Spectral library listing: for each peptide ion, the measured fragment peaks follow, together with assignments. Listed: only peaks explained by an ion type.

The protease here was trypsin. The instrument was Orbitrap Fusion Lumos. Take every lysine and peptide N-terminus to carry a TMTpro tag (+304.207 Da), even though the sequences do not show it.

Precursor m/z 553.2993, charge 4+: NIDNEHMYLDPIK
mass_to_charge = 305.2137 | intensity = 7 | annotation = tag ion
mass_to_charge = 331.2318 | intensity = 10 | annotation = y3²⁺
mass_to_charge = 419.2573 | intensity = 6 | annotation = b1
mass_to_charge = 451.3190 | intensity = 100 | annotation = y1
mass_to_charge = 505.2549 | intensity = 12 | annotation = b6-H2O²⁺
mass_to_charge = 505.7454 | intensity = 6 | annotation = b6-NH3²⁺
mass_to_charge = 514.2592 | intensity = 82 | annotation = b6²⁺
mass_to_charge = 564.4018 | intensity = 11 | annotation = y2
mass_to_charge = 579.7784 | intensity = 32 | annotation = b7²⁺
mass_to_charge = 647.3722 | intensity = 9 | annotation = b3
mass_to_charge = 652.3066 | intensity = 6 | annotation = b8-H2O²⁺
mass_to_charge = 661.3090 | intensity = 18 | annotation = b8²⁺
mass_to_charge = 661.4609 | intensity = 4 | annotation = y3
mass_to_charge = 717.8568 | intensity = 5 | annotation = b9²⁺
mass_to_charge = 775.3666 | intensity = 45 | annotation = b10²⁺
mass_to_charge = 890.4527 | intensity = 36 | annotation = b5
Probability correct: 99%

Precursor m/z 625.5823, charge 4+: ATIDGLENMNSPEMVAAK
mass_to_charge = 314.1342 | intensity = 9 | annotation = int. SPE
mass_to_charge = 376.2507 | intensity = 17 | annotation = b1
mass_to_charge = 451.3203 | intensity = 97 | annotation = y1
mass_to_charge = 477.2977 | intensity = 33 | annotation = b2
mass_to_charge = 522.3568 | intensity = 77 | annotation = y2
mass_to_charge = 590.3832 | intensity = 26 | annotation = b3
mass_to_charge = 593.3945 | intensity = 66 | annotation = y3
mass_to_charge = 692.4601 | intensity = 19 | annotation = y4
mass_to_charge = 705.4091 | intensity = 22 | annotation = b4
mass_to_charge = 762.4310 | intensity = 100 | annotation = b5
mass_to_charge = 847.5190 | intensity = 8 | annotation = a6
mass_to_charge = 875.5117 | intensity = 27 | annotation = b6
mass_to_charge = 1004.5545 | intensity = 23 | annotation = b7
mass_to_charge = 1118.6079 | intensity = 10 | annotation = b8
mass_to_charge = 1249.6388 | intensity = 8 | annotation = b9
mass_to_charge = 1363.6711 | intensity = 8 | annotation = b10
Probability correct: 99%

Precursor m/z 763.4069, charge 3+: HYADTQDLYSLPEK
mass_to_charge = 244.0923 | intensity = 2 | annotation = int. QD
mass_to_charge = 305.2145 | intensity = 3 | annotation = tag ion
mass_to_charge = 338.6900 | intensity = 2 | annotation = b3²⁺
mass_to_charge = 339.2119 | intensity = 8 | annotation = y3²⁺
mass_to_charge = 345.1394 | intensity = 3 | annotation = int. DTQ
mass_to_charge = 396.2042 | intensity = 7 | annotation = b4²⁺
mass_to_charge = 437.7227 | intensity = 7 | annotation = b5-H2O²⁺
mass_to_charge = 442.2732 | intensity = 7 | annotation = b1
mass_to_charge = 446.7283 | intensity = 5 | annotation = b5²⁺
mass_to_charge = 451.3204 | intensity = 12 | annotation = y1
mass_to_charge = 510.7578 | intensity = 7 | annotation = b6²⁺
mass_to_charge = 559.2652 | intensity = 8 | annotation = b7-H2O²⁺
mass_to_charge = 559.7591 | intensity = 7 | annotation = b7-NH3²⁺
mass_to_charge = 562.3521 | intensity = 15 | annotation = y2-H2O
mass_to_charge = 568.2706 | intensity = 100 | annotation = b7²⁺
mass_to_charge = 580.3629 | intensity = 8 | annotation = y2
mass_to_charge = 605.3370 | intensity = 6 | annotation = b2
mass_to_charge = 624.8127 | intensity = 9 | annotation = b8²⁺
mass_to_charge = 677.4160 | intensity = 51 | annotation = y3
mass_to_charge = 740.8558 | intensity = 5 | annotation = b10-H2O²⁺
mass_to_charge = 790.4997 | intensity = 3 | annotation = y4
mass_to_charge = 791.4022 | intensity = 8 | annotation = b4
mass_to_charge = 874.4358 | intensity = 1 | annotation = b5-H2O
mass_to_charge = 877.5278 | intensity = 4 | annotation = y5
mass_to_charge = 892.4488 | intensity = 3 | annotation = b5
mass_to_charge = 1020.5085 | intensity = 2 | annotation = b6
mass_to_charge = 1040.6025 | intensity = 1 | annotation = y6
mass_to_charge = 1135.5350 | intensity = 7 | annotation = b7
mass_to_charge = 1248.6211 | intensity = 2 | annotation = b8
mass_to_charge = 1480.7137 | intensity = 1 | annotation = b10-H2O
Probability correct: 99%

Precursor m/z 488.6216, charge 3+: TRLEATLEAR
mass_to_charge = 158.0921 | intensity = 16 | annotation = y1-NH3
mass_to_charge = 175.1185 | intensity = 38 | annotation = y1
mass_to_charge = 201.0860 | intensity = 3 | annotation = int. EA
mass_to_charge = 215.1383 | intensity = 3 | annotation = int. TL
mass_to_charge = 229.1290 | intensity = 14 | annotation = y2-NH3
mass_to_charge = 243.1335 | intensity = 6 | annotation = int. LE
mass_to_charge = 246.1553 | intensity = 100 | annotation = y2
mass_to_charge = 281.6850 | intensity = 8 | annotation = b2²⁺
mass_to_charge = 305.2142 | intensity = 4 | annotation = tag ion
mass_to_charge = 358.1725 | intensity = 3 | annotation = y3-NH3
mass_to_charge = 375.1977 | intensity = 9 | annotation = y3
mass_to_charge = 402.7494 | intensity = 13 | annotation = b4²⁺
mass_to_charge = 479.7843 | intensity = 7 | annotation = b6-H2O²⁺
mass_to_charge = 545.3344 | intensity = 41 | annotation = b7²⁺
mass_to_charge = 589.3284 | intensity = 18 | annotation = y5
mass_to_charge = 609.8527 | intensity = 53 | annotation = b8²⁺
mass_to_charge = 660.3656 | intensity = 39 | annotation = y6
mass_to_charge = 771.4035 | intensity = 5 | annotation = y7-H2O
mass_to_charge = 787.4635 | intensity = 6 | annotation = b4-NH3
mass_to_charge = 789.4061 | intensity = 19 | annotation = y7
mass_to_charge = 902.4913 | intensity = 23 | annotation = y8
mass_to_charge = 976.5751 | intensity = 5 | annotation = b6
mass_to_charge = 1041.5656 | intensity = 6 | annotation = y9-NH3
Probability correct: 99%